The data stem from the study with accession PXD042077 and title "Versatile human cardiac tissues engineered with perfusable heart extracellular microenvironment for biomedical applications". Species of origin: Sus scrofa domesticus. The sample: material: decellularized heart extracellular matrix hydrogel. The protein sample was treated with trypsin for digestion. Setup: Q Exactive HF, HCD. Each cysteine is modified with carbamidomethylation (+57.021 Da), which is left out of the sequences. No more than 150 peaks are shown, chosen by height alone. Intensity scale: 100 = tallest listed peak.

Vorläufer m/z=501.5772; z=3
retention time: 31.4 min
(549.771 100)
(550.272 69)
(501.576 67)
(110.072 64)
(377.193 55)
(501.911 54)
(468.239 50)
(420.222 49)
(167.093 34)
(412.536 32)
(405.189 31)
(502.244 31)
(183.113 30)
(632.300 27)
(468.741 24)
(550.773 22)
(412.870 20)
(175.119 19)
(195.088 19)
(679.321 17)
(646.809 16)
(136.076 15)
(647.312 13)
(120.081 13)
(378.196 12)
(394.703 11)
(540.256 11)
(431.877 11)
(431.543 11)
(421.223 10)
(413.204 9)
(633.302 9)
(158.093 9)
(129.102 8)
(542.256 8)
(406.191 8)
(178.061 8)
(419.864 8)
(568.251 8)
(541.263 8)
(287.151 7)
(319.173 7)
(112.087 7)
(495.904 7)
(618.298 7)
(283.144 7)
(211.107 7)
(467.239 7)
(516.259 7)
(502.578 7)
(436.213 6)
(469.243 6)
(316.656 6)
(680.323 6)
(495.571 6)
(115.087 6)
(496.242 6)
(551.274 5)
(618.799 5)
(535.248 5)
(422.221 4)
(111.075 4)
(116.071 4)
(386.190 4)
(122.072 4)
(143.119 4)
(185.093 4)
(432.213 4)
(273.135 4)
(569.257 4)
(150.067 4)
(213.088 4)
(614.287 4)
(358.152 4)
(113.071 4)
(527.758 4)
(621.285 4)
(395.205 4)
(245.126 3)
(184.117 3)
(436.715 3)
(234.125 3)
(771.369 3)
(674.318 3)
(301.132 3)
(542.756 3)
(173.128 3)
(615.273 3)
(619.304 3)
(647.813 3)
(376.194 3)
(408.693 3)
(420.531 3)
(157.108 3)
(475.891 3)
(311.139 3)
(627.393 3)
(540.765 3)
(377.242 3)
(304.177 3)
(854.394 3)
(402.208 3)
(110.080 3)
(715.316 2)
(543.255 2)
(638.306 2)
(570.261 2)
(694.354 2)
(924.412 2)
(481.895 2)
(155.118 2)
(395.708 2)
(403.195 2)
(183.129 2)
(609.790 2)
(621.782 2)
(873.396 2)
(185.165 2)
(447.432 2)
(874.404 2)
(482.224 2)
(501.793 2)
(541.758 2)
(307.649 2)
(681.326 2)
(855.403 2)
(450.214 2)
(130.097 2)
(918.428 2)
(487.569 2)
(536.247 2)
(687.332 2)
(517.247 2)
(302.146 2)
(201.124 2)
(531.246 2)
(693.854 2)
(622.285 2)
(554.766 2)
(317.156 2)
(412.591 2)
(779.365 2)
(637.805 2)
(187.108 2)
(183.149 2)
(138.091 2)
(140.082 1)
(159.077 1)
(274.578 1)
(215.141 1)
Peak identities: Imm-H at 110.072, Imm-H iso1 at 111.075, Imm-R-NH3 at 112.087, Imm-F at 120.081, Imm-Y at 136.076, y1-H2O at 157.108, y1-NH3 at 158.093, internal TG at 159.077, internal GH-CO at 167.093, y1 at 175.119, a2 at 183.113, a2 iso1 at 184.117, internal PD-CO at 185.093, internal GH at 195.088, b2 at 211.107, internal PD at 213.088, y2-NH3 at 245.126, internal HY-CO at 273.135, internal YF-CO at 283.144, internal HY at 301.132, y3-NH3 at 302.146, internal FR at 304.177, y6-H2O²⁺ at 307.649, internal YF at 311.139, y6²⁺ at 316.656, y6²⁺ iso1 at 317.156, y3 at 319.173, internal GHY at 358.152, a4 at 377.193, a4 iso1 at 378.196, y7-NH3²⁺ at 386.190, y7²⁺ at 394.703, y7²⁺ iso1 at 395.205, y7²⁺ iso2 at 395.708, y4-H2O at 402.208, y4-NH3 at 403.195, b4 at 405.189, b4 iso1 at 406.191, y10³⁺ at 412.536, y10³⁺ iso1 at 412.870, y10³⁺ iso2 at 413.204, y4 at 420.222, y4 iso1 at 421.223, y11³⁺ at 431.543, y11³⁺ iso1 at 431.877, y11³⁺ iso2 at 432.213, b7²⁺ at 436.213, b7²⁺ iso1 at 436.715, internal YFR at 467.239, y8²⁺ at 468.239, y8²⁺ iso1 at 468.741, y8²⁺ iso2 at 469.243, precursor-H2O³⁺ at 495.571, precursor-NH3³⁺ at 495.904, precursor-NH3³⁺ iso1 at 496.242, precursor³⁺ at 501.576, precursor³⁺ iso1 at 501.911, precursor³⁺ iso2 at 502.244, precursor³⁺ iso3 at 502.578, internal FRPD at 516.259, y5 at 535.248, y5 iso1 at 536.247, a5 at 540.256, y9-H2O²⁺ at 540.765, a5 iso1 at 541.263, b9²⁺ at 542.256, b9²⁺ iso1 at 542.756, b9²⁺ iso2 at 543.255, y9²⁺ at 549.771, y9²⁺ iso1 at 550.272, y9²⁺ iso2 at 550.773, y9²⁺ iso3 at 551.274, b5 at 568.251, b5 iso1 at 569.257, b5 iso2 at 570.261, y10-NH3²⁺ at 609.790, y6-H2O at 614.287, y6-NH3 at 615.273, y10²⁺ at 618.298, y10²⁺ iso1 at 618.799, y10²⁺ iso2 at 619.304, b11²⁺ at 621.285, b11²⁺ iso1 at 621.782, b11²⁺ iso2 at 622.285, y6 at 632.300, y6 iso1 at 633.302, y11-H2O²⁺ at 637.805, y11-NH3²⁺ at 638.306, y11²⁺ at 646.809, y11²⁺ iso1 at 647.312, y11²⁺ iso2 at 647.813, y12-H2O²⁺ at 687.332, b6 at 715.316, y7-NH3 at 771.369, b7-NH3 at 854.394, b7-NH3 iso1 at 855.403
Ranked matches:
* [-17.0265]-QVGHYFRPDTGSR - confident, 99%
Formula: C66H95N21O20 | Bonds covered: 11 of 12 | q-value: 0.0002